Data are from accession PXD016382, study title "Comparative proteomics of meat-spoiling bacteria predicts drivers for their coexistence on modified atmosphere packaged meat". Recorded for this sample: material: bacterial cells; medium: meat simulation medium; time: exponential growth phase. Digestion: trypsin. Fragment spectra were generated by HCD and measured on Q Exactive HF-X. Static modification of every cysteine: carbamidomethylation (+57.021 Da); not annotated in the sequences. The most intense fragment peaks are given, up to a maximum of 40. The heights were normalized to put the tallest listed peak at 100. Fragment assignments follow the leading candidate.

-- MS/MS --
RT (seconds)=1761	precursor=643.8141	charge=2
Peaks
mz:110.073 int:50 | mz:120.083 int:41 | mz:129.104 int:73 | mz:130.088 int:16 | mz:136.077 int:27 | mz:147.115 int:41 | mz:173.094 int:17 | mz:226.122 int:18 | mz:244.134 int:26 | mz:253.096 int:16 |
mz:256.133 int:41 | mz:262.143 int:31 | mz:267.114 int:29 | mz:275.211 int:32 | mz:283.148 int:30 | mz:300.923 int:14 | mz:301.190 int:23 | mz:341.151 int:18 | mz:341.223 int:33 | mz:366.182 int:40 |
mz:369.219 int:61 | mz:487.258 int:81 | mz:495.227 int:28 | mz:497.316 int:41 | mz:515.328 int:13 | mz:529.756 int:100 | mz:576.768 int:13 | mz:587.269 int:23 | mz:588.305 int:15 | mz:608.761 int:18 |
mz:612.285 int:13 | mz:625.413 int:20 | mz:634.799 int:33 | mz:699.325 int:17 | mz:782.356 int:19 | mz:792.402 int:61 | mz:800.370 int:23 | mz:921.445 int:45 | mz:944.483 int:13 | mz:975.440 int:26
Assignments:
147.115: y1
262.143: y2
487.258: y4
588.305: y5
792.402: y7
921.445: y8
529.756: y9++
587.269: y10++
366.182: b3
495.227: b4
699.325: b6
800.370: b7
129.104: y1-H2O
130.088: y1-NH3
244.134: y2-H2O
782.356: b7-H2O
226.122: int PQ
253.096: int DH
267.114: int HE
341.151: int PQD
110.073: imm. H
120.083: imm. F
Sequence: LDHEGFTPQDK
Confidence in the match: near certain, 99%
Lower-ranked matches: none
Modified residues: none | Molecular formula: C56H83N15O20 | Error: +15.4 ppm | Share of listed intensity explained: 63% | Source protein: N-acetyltransferase domain-containing protein (CKN69_08830, A0A7Z8G4Z1) | Organism: Carnobacterium divergens | Observed mass: 1285.614 Da